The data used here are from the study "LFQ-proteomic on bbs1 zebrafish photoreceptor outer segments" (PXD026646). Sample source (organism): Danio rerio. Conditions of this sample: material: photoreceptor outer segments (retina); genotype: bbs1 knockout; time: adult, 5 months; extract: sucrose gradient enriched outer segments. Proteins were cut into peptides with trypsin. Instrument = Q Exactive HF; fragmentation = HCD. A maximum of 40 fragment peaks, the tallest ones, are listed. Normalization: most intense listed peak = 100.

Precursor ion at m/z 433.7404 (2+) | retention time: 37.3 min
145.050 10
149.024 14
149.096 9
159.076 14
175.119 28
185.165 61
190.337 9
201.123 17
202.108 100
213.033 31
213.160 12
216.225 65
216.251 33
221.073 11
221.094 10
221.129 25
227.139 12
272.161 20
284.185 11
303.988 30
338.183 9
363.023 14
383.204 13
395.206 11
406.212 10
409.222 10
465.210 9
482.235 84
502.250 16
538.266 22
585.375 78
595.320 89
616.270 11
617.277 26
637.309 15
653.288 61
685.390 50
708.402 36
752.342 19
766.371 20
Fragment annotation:
m/z 175.12: y1
m/z 338.18: y2
m/z 395.21: y3
m/z 482.24: y4
m/z 595.32: y5
m/z 708.40: y6
m/z 159.08: b2
m/z 272.16: b3
m/z 465.21: y4-NH3
Ranked matches:
1) SAILSGYR (0.99)
Theoretical neutral mass: 865.4658 Da; Precursor error: +0.6 ppm; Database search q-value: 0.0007; Protein match: aldose reductase (akr1b1.1, Q6IQU1)